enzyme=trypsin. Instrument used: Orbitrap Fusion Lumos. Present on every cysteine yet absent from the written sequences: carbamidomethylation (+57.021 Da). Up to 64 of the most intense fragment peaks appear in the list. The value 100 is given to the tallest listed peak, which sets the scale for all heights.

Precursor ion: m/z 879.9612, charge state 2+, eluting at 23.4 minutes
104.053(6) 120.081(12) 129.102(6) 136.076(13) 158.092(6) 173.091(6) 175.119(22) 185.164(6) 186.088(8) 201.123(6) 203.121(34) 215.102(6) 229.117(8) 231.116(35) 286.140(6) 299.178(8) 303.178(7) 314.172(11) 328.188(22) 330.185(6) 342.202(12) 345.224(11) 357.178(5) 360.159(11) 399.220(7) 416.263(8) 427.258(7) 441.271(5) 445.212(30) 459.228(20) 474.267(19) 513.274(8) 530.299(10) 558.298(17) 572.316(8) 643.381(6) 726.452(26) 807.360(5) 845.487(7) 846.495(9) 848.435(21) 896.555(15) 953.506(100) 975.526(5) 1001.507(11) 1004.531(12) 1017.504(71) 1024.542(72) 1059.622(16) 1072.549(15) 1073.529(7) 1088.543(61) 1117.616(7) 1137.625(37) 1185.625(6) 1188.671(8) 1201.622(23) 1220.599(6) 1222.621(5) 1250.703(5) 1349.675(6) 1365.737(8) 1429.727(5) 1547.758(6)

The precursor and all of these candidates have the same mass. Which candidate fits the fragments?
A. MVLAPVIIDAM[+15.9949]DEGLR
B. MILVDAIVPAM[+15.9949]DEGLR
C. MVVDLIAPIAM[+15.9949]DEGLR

Answer: C (MVVDLIAPIAM[+15.9949]DEGLR).

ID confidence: near certain, 99%
Fragment assignments: y1 (175.119), y3 (345.224), y4 (474.267), y7 (807.360), y9 (1017.504), y10 (1088.543), y11 (1201.622), y13 (1429.727), b2 (231.116), b3 (330.185), b4 (445.212), b5 (558.298), y1-NH3 (158.092), y9-CH4SO (953.506), y10-CH4SO (1024.542), y11-CH4SO (1137.625), y12-CH4SO (1250.703), y13-CH4SO (1365.737), a2 (203.121), a5 (530.299), internal VVD (314.172), internal VDL (328.188), internal DLI (342.202), internal VVDL (427.258), internal VDLI (441.271), M immonium (104.053)